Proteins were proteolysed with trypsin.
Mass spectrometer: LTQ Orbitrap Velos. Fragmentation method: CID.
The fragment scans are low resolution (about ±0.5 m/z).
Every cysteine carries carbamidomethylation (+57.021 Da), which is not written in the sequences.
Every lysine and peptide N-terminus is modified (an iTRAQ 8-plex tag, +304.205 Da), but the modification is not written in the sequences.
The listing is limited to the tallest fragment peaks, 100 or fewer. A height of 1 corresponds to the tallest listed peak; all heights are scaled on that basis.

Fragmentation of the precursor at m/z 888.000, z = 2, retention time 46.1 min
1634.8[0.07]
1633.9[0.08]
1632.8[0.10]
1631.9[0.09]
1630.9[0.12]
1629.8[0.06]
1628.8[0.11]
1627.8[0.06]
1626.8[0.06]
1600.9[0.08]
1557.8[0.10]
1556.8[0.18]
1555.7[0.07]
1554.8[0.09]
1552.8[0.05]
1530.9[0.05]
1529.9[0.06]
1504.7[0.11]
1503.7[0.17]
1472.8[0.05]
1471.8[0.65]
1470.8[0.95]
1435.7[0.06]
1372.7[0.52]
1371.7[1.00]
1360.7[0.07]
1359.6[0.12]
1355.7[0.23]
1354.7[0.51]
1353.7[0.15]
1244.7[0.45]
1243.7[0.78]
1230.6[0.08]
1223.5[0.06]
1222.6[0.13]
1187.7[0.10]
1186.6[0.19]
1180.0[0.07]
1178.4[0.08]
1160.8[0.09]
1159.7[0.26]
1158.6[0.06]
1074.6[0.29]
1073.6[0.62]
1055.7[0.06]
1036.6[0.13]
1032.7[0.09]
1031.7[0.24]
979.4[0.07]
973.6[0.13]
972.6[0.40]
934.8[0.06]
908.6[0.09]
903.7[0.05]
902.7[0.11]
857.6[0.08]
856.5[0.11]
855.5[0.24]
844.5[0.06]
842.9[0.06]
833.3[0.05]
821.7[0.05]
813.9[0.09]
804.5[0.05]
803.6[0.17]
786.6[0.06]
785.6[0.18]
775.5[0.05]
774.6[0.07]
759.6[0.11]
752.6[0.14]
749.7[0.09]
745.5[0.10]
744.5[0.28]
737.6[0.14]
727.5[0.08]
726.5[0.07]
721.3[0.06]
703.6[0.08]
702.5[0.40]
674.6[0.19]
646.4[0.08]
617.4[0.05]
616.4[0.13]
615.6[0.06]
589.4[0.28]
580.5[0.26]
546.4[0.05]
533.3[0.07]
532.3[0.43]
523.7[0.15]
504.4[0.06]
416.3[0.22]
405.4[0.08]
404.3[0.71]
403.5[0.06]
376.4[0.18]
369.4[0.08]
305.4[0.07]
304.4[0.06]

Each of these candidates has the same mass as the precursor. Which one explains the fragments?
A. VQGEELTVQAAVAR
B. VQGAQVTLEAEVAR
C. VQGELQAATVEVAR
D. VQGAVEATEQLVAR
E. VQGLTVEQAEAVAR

E
Matching the b and y ions to the spectrum gives 12 for A, 10 for B, 10 for C, 9 for D and 20 for E.

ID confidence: secure
Explained peaks: [(376.4, "a1"), (404.3, "b1"), (405.4, "b1 isotope"), (416.3, "y4"), (504.4, "a2"), (532.3, "b2"), (533.3, "b2 isotope"), (589.4, "b3"), (616.4, "y6"), (617.4, "y6 isotope"), (674.6, "a4"), (702.5, "b4"), (703.6, "b4 isotope"), (726.5, "y7-H2O"), (727.5, "y7-NH3"), (744.5, "y7"), (745.5, "y7 isotope"), (785.6, "b5-H2O"), (803.6, "b5"), (804.5, "b5 isotope"), (855.5, "y8-H2O"), (856.5, "y8-H2O isotope"), (902.7, "b6"), (903.7, "b6 isotope"), (972.6, "y9"), (973.6, "y9 isotope"), (1031.7, "b7"), (1032.7, "b7 isotope"), (1055.7, "y10-H2O"), (1073.6, "y10"), (1074.6, "y10 isotope"), (1159.7, "b8"), (1160.8, "b8 isotope"), (1186.6, "y11"), (1187.7, "y11 isotope"), (1230.6, "b9"), (1243.7, "y12"), (1244.7, "y12 isotope"), (1353.7, "y13-H2O"), (1371.7, "y13"), (1372.7, "y13 isotope"), (1529.9, "b12"), (1530.9, "b12 isotope"), (1600.9, "b13")]